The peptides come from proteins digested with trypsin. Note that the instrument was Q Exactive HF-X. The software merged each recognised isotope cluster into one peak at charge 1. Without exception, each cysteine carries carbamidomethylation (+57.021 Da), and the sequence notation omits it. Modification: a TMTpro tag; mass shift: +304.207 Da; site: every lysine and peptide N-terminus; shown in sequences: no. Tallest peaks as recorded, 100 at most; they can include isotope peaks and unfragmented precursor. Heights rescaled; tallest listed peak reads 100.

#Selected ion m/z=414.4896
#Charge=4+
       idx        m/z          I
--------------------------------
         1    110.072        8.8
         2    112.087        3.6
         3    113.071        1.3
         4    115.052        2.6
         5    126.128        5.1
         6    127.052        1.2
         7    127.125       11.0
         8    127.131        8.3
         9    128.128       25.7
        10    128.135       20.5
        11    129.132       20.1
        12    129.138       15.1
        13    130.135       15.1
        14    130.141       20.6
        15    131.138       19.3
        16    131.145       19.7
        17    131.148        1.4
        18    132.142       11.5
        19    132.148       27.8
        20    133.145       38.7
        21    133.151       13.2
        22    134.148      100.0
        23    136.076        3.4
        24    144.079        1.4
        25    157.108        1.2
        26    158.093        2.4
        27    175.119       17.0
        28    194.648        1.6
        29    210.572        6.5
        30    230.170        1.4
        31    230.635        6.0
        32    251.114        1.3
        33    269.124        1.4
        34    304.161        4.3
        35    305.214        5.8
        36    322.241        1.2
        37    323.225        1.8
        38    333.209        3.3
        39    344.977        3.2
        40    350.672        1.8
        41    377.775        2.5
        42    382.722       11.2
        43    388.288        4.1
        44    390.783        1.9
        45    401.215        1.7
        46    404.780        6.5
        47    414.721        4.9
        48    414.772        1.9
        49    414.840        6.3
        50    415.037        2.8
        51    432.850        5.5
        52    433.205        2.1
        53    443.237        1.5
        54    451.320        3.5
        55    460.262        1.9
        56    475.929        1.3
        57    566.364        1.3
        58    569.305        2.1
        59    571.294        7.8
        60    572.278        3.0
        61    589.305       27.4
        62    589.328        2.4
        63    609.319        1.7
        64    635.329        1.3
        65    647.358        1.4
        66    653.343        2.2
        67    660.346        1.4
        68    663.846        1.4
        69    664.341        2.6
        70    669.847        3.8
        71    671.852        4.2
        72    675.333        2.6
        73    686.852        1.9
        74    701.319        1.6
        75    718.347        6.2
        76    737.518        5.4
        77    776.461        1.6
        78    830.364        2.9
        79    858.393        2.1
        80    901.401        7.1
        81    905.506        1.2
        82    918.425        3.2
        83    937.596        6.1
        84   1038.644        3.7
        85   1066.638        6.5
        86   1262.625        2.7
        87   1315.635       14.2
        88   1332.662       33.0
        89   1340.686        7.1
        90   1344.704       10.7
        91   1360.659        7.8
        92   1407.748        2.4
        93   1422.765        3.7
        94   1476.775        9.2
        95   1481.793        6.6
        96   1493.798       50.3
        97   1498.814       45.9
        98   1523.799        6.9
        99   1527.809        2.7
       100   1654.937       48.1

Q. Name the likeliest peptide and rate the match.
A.
1. KAEEERER (98%)

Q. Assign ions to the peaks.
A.
112.087	Imm-R-NH3
126.128	reporter
127.125	reporter
127.131	reporter
128.128	reporter
128.135	reporter
129.132	reporter
129.138	reporter
130.135	reporter
130.141	reporter
131.138	reporter
131.145	reporter
131.148	reporter
132.142	reporter
132.148	reporter
133.145	reporter
133.151	reporter
134.148	reporter
157.108	y1-H2O
158.093	y1-NH3
175.119	y1
230.635	y3++
304.161	y2
305.214	tag ion
350.672	y5-H2O++
404.780	b2++
443.237	y3-NH3
460.262	y3
571.294	y4-H2O
572.278	y4-NH3
589.305	y4
701.319	y5-NH3
718.347	y5
737.518	b1
830.364	y6-NH3
901.401	y7-NH3
918.425	y7
937.596	b3
1038.644	a4
1066.638	b4
1654.937	precursor

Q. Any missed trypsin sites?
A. Missed cleavages: 2; C-terminal to K1 and R6.

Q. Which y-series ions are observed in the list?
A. y1, y2, y3, y4, y5 and y7.